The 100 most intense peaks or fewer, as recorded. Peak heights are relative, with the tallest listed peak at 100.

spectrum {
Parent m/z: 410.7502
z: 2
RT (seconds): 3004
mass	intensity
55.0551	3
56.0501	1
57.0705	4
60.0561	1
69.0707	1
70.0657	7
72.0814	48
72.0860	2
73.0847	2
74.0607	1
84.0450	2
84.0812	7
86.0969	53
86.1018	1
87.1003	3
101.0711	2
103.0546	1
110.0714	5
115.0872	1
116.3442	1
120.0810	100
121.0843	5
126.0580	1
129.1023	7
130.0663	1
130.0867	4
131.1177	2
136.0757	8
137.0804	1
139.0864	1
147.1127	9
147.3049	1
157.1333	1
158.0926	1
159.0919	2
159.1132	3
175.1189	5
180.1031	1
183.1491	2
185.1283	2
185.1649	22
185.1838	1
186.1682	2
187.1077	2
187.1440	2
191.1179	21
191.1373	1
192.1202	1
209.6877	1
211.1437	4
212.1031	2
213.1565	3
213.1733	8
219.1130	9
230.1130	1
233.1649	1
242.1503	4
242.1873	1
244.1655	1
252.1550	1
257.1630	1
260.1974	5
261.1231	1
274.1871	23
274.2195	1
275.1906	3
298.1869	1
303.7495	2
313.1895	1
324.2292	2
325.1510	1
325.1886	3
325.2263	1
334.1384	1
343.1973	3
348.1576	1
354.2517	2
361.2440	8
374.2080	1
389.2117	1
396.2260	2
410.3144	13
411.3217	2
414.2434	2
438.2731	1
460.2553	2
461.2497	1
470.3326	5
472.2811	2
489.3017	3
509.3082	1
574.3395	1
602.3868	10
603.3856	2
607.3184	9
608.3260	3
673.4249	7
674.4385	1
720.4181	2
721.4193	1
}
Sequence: FALQTLK, 99%
PTMs: none
Monoisotopic mass: 819.4854 Da
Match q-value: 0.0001
Protein: Permease component (SalY) (R53137_KAKDMLNK_01160, A0ABM9MY30)
Position in protein: 6-12
Taxon: Fructobacillus tropaeoli
Peaks accounted for: 147.1127 = y1+ +K, 260.1974 = y2+ +L, 361.2440 = y3+ +T, 489.3017 = y4+ +Q, 602.3868 = y5+ +L, 673.4249 = y6+ +A, 219.1130 = b2+ +FA, 460.2553 = b4+ +LQ, 129.1023 = y1-H2O+, 130.0867 = y1-NH3+, 242.1873 = y2-H2O+, 472.2811 = y4-NH3+, 191.1179 = a2+, 157.1333 = AL-CO internal, 185.1283 = AL internal, 212.1031 = QT-H2O internal, 230.1130 = QT internal, 242.1503 = LQ internal, 313.1895 = ALQ internal, 325.1886 = LQT-H2O internal, 343.1973 = LQT internal, 74.0607 = imm T, 84.0450 = imm Q-NH3, 84.0812 = imm K-NH3, 86.0969 = imm L/I, 101.0711 = imm Q, 120.0810 = imm F, 87.1003 = imm L/I isotope, 121.0843 = imm F isotope, 192.1202 = a2+ isotope, 603.3856 = y5+ isotope

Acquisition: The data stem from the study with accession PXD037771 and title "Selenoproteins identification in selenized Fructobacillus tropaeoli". Taxon: Fructobacillus tropaeoli. Recorded for this sample: strain: CRL 2034; material: cell-free extract; medium: MRSf; time: 24 h growth; extract: size-exclusion chromatography selenium peak fraction, trypsin digest. Digested with trypsin. How were the spectra acquired? On Q Exactive HF, using HCD.